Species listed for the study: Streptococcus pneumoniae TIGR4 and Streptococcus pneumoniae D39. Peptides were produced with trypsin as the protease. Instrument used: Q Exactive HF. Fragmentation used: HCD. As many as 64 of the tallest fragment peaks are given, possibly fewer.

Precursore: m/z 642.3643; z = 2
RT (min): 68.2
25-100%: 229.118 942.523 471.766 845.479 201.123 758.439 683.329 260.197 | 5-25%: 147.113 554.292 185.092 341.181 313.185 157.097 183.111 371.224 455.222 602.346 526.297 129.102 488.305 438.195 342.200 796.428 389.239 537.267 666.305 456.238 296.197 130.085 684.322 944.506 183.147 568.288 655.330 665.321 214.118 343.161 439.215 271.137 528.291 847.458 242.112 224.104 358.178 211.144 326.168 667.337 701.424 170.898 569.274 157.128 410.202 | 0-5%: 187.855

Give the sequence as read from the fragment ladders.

Precursor at m/z 642.3643 and 2+, hence neutral mass 1282.714 Da.

y-ion series, C-terminus onward, starting at 19.018 (water plus a proton):
y1 147.113: +128.095 = K
y2 260.197: +113.084 = L/I
y3 389.239: +129.042 = E
y4 488.305: +99.066 = V
y5 602.346: +114.041 = N
y6 701.424: +99.078 = V
y7 758.439: +57.015 = G
y8 845.479: +87.040 = S
y9 942.523: +97.044 = P
Gap between the last y ion and the whole peptide (MH+): 341.20 = a gap, not read here

b series read N-terminus first; origin at a proton (1.007):
b2 229.118: +228.111 = possibly D + L/I, or E + V, or M + P
b3 342.200: +113.082 = L/I
b 796.428: +454.228 = a gap, not read here

These steps get as far as [gap 228.111]LPSGVNVELK, leaving the gaps open. I and L are not distinguished.

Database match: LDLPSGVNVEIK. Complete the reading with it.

Gap 228.111 -> LD (228.111)
The peptide's calculated mass is 1282.713 Da.

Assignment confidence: near certain, 99%
Peak identities: 129.102 y1-H2O+, 130.085 y1-NH3+, 147.113 y1+, 157.097 int GV, 183.147 int LP-CO, 185.092 int PS, 201.123 a2+, 211.144 int LP, 214.118 int VN, 224.104 int PSG-H2O, 229.118 b2+, 242.112 int PSG, 260.197 y2+, 313.185 int VNV, 326.168 int DLP, 341.181 int PSGV, 342.200 b3+, 343.161 int NVE, 371.224 y3-H2O+, 389.239 y3+, 455.222 int PSGVN, 471.766 y9++, 488.305 y4+, 554.292 int PSGVNV, 602.346 y5+, 701.424 y6+, 758.439 y7+, 796.428 b8+, 845.479 y8+, 942.523 y9+